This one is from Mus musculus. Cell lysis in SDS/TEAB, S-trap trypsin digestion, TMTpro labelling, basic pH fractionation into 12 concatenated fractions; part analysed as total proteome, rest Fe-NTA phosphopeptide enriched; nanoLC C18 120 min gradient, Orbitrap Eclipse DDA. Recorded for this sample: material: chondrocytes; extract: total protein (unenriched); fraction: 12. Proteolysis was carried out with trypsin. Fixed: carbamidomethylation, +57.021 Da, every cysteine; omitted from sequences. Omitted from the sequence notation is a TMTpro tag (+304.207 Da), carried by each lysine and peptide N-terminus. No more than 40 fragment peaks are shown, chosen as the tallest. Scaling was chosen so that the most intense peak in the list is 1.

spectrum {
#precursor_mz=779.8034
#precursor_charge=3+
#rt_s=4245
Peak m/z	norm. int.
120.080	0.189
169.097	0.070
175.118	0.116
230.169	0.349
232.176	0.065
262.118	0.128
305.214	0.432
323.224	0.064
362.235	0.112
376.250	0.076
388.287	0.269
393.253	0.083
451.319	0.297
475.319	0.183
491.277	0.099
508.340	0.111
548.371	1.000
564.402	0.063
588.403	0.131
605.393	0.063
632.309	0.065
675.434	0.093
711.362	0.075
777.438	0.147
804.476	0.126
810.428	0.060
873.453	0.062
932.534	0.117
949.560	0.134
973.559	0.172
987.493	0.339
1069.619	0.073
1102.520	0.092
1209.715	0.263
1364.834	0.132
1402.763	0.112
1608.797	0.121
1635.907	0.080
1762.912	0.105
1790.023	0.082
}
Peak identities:
451.32 y1
548.37 y2
777.44 y5
973.56 y7
362.24 b1
475.32 b2
588.40 b3
675.43 b4
804.48 b5
932.53 b6
1364.83 b7
1790.02 b12
305.21 tag ion
Top candidate: GLLSEQKPVGGDPK
Estimated probability: 99%
Elemental formula: C86[13C]21H180N20[15N]6O30; Theoretical neutral mass: 2336.3885 Da; Precursor mass error: -0.1 ppm; Bonds covered: 10 of 13; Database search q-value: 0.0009; Organism: Mus musculus; Order not fixed by the main ion series: P8-V9, G10-D12